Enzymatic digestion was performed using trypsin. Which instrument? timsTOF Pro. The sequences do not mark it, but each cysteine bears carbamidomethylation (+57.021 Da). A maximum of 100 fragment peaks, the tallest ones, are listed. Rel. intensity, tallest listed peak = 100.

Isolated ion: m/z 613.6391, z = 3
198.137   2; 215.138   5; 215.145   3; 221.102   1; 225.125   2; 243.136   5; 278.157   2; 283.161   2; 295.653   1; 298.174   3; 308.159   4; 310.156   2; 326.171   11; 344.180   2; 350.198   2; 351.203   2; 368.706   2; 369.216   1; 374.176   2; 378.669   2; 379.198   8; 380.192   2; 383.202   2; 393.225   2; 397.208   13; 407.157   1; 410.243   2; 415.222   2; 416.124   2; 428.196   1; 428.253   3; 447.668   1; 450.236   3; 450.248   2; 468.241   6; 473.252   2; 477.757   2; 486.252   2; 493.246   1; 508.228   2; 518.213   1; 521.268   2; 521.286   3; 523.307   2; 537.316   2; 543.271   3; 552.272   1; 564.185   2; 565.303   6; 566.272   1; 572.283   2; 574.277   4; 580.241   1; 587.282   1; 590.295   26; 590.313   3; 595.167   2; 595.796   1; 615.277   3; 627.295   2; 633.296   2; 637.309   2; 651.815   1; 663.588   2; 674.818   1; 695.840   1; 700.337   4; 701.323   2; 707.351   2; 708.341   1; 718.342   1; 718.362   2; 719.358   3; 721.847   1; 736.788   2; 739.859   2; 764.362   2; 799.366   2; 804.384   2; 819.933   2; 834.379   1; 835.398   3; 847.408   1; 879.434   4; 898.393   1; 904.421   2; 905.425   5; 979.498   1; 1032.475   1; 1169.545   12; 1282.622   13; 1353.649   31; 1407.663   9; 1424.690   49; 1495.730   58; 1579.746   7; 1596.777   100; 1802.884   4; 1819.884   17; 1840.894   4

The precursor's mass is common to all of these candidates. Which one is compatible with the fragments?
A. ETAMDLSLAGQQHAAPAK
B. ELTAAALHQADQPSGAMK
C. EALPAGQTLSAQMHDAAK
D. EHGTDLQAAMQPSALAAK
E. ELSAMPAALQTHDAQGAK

Choice B, ELTAAALHQADQPSGAMK.

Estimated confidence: confident
Assigned peaks: 1596.78: y(16); 1495.73: y(15); 1424.69: y(14); 1353.65: y(13); 590.30: y(6); 1282.62: y(12); 397.21: b(4)-18; 1169.55: y(11); 326.17: b(3)-18; 1407.66: y(14)-17; 1579.75: y(16)-17; 468.24: b(5)-18; 243.14: b(2); 215.14: a(2); 700.34: y(7)-18; 344.18: b(3); 739.86: y(15)-17^2; 415.22: b(4); 225.13: b(2)-18; 572.28: y(6)-18; 278.16: y(2); 450.25: ALHQ internal; 486.25: b(5); 508.23: y(10)-17^2; 718.36: y(7); 393.23: AALH internal; 701.32: y(7)-17; 904.42: y(9); 633.30: y(12)-17^2; 493.25: y(5); 1032.48: y(10); 552.27: b(11)-18^2; 295.65: y(6)^2; 708.34: b(14)-18^2